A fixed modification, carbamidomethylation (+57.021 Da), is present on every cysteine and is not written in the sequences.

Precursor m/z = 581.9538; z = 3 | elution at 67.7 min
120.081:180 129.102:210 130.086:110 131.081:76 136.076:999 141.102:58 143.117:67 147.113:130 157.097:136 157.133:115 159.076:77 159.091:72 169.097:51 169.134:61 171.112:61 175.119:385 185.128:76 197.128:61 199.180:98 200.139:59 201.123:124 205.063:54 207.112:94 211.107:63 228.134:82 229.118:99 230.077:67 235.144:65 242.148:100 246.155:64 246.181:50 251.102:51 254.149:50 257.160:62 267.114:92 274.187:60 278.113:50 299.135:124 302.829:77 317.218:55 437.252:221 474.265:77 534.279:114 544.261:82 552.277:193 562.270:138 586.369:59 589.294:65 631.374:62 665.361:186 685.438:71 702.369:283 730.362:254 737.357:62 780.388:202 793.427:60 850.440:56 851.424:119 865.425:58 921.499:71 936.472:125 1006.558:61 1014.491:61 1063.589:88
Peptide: GRFNSPAYADIDYVR
Estimated confidence: 0.99
Modifications: none
Theoretical neutral mass: 1742.8376 Da
Precursor mass error: +1.1 ppm
Intensity explained: 53%
Cleavages seen: 9 of 14
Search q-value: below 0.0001
Protein: Exported protein (PMI1017, B4ETI9)
Organism: Proteus mirabilis
Neutral mass: 1742.840 Da
Order not shown by the fragments: G1-S5, P6-A7
Peaks accounted for:
120.081 180 immonium F
129.102 210 unknown
130.086 110 unknown
131.081 76 unknown
136.076 999 immonium Y
141.102 58 int. PA-CO
143.117 67 unknown
147.113 130 unknown
157.097 136 unknown
157.133 115 unknown
159.076 77 unknown
159.091 72 unknown
169.097 51 int. PA
169.134 61 unknown
171.112 61 unknown
175.119 385 y1
185.128 76 unknown
197.128 61 unknown
199.180 98 unknown
200.139 59 unknown
201.123 124 unknown
205.063 54 unknown
207.112 94 unknown
211.107 63 unknown
228.134 82 unknown
229.118 99 b4-H2O^2+
230.077 67 unknown
235.144 65 unknown
242.148 100 unknown
246.155 64 unknown
246.181 50 unknown
251.102 51 unknown
254.149 50 unknown
257.160 62 y2-NH3
267.114 92 unknown
274.187 60 y2
278.113 50 unknown
299.135 124 int. NSP
302.829 77 unknown
317.218 55 unknown
437.252 221 y3
474.265 77 unknown
534.279 114 a5
544.261 82 b5-H2O
552.277 193 y4
562.270 138 b5
586.369 59 unknown
589.294 65 unknown
631.374 62 unknown
665.361 186 y5
685.438 71 unknown
702.369 283 a7
730.362 254 b7
737.357 62 unknown
780.388 202 y6
793.427 60 unknown
850.440 56 unknown
851.424 119 y7
865.425 58 unknown
921.499 71 unknown
936.472 125 unknown
1006.558 61 unknown
1014.491 61 y8
1063.589 88 unknown

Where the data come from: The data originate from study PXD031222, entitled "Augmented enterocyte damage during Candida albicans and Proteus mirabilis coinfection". Species listed for the study: Candida albicans and Proteus mirabilis HI4320. Proteins were subjected to digestion with trypsin. The data come from Q Exactive HF.